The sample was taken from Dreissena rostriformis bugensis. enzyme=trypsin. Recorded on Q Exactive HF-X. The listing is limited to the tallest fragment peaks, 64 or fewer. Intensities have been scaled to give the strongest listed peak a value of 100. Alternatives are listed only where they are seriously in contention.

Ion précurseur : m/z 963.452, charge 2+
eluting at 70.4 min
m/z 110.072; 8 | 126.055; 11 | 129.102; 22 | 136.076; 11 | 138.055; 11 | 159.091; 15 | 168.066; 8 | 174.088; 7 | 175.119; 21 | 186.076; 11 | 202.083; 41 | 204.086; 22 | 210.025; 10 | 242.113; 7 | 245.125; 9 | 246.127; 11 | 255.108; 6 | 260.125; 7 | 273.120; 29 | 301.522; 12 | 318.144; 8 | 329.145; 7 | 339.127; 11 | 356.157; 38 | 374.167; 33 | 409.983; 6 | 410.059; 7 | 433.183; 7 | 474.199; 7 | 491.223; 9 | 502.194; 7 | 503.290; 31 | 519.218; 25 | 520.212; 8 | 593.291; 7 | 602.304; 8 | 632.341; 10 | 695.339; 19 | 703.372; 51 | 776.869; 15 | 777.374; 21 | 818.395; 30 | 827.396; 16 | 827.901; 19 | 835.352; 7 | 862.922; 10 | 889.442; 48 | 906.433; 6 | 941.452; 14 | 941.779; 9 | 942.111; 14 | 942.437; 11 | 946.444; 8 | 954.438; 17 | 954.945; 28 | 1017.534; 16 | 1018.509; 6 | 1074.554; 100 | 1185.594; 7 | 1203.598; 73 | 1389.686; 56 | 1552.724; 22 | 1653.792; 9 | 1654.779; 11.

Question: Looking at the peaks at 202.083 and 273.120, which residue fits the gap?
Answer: The peaks are 71.037 apart, matching alanine (A) with residue mass 71.037.

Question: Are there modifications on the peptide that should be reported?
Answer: None to report.

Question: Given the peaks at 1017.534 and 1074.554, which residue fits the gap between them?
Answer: The distance between the peaks is 57.020, which fits the residue mass of glycine (G), 57.021.

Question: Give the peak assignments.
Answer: y1 (175.119), y4 (503.290), y5 (632.341), y6 (703.372), y7 (818.395), y8 (889.442), y9 (1017.534), y10 (1074.554), y11 (1203.598), y11^2 (602.304), y12 (1389.686), y12^2 (695.339), y13 (1552.724), y13^2 (776.869), y14 (1653.792), y14^2 (827.396), y15^2 (862.922), y16^2 (906.433), b2 (202.083), b3 (273.120), b4 (374.167), y11-18 (1185.594), y11-18^2 (593.291), b3-18 (255.108), b4-18 (356.157), b5-18 (519.218), b5-17 (520.212), a2 (174.088), a3 (245.125), precursor-18^2 (954.438), precursor-17^2 (954.945), int. SAT-18 (242.113), int. SAT (260.125), Y immonium (136.076), W immonium (159.091), y13^2 13C (777.374), y14^2 13C (827.901)

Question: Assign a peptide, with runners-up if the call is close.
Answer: NSATYWEGKADAESLQR 99%

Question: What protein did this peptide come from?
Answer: threonine--tRNA ligase (DPMN_048285, A0A9D4DAY6, Dreissena polymorpha), residues 254 to 270.

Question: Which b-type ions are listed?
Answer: b2, b3 and b4.